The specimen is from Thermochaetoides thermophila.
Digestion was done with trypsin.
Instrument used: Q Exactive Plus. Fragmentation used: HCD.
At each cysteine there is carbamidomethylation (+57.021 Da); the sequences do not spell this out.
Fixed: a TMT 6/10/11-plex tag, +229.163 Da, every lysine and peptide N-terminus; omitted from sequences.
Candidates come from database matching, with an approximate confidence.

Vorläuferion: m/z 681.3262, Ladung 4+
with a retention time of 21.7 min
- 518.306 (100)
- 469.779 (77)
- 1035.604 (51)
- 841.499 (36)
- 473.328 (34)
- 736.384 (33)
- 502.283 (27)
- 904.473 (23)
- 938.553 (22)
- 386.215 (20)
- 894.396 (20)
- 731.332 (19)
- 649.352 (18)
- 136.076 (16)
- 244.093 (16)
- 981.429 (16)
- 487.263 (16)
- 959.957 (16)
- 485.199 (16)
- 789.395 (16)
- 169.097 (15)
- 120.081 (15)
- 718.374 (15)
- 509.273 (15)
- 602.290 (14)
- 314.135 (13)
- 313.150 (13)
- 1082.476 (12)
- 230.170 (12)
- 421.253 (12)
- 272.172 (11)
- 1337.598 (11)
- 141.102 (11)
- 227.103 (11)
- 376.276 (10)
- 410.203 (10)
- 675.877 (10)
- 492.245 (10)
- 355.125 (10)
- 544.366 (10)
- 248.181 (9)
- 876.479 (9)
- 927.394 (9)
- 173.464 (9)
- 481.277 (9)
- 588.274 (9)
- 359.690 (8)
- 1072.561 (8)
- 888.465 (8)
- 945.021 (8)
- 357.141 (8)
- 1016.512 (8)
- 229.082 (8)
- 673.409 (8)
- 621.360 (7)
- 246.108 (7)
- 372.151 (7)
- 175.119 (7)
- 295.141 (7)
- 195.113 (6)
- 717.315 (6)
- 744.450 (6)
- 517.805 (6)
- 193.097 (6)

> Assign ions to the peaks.
| m/z | ion |
|---|---|
| 175.119 | y(1) |
| 272.172 | y(2) |
| 487.263 | y(4) |
| 602.290 | y(5) |
| 731.332 | y(6) |
| 894.396 | y(7) |
| 981.429 | y(8) |
| 1082.476 | y(9) |
| 1337.598 | y(12) |
| 502.283 | b(3) |
| 649.352 | b(4) |
| 736.384 | b(5) |
| 904.473 | b(7) |
| 1072.561 | b(9) |
| 718.374 | b(5)-H2O |
| 621.360 | a(4) |
| 876.479 | a(7) |
| 295.141 | SQP-H2O internal |
| 313.150 | SQP internal |
| 314.135 | PES internal |
| 120.081 | imm(F) |
| 136.076 | imm(Y) |
| 230.170 | tag ion |

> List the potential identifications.
SGQFSPAPAPESPSATSYEDSQPR, probability 0.99

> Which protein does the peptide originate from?
Cholesterol oxidase (CTHT_0027980, G0S7F7, Chaetomium thermophilum), residues 67 to 90.

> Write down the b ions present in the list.
b3, b4, b5, b7 and b9.